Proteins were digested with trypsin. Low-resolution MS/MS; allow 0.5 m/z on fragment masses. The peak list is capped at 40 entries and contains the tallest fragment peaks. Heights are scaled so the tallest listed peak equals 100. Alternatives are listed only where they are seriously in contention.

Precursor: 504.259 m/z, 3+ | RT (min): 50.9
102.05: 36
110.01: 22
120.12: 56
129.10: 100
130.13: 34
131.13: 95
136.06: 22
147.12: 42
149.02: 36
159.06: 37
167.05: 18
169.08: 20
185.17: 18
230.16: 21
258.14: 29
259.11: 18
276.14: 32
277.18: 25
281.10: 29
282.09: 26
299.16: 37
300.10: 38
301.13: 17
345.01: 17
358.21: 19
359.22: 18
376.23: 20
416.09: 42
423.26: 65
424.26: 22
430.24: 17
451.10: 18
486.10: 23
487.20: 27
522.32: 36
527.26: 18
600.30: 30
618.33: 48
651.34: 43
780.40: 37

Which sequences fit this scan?
SATKETLEEVFEK
Probability correct: 99%

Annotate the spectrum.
{"imm. F": 120.12, "y1-H2O": 129.10, "a2": 131.13, "y1": 147.12, "b2": 159.06, "y2-H2O": 258.14, "y2": 276.14, "y3": 423.26, "y3 iso1": 424.26, "y4": 522.32, "b6-H2O": 600.30, "b6 or b11²⁺": 618.33, "y5": 651.34, "y6": 780.40}

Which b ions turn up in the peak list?
b2.

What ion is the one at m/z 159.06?
The ion at m/z 159.06 is b2, corresponding to the first 2 residues (SA), charge 1+.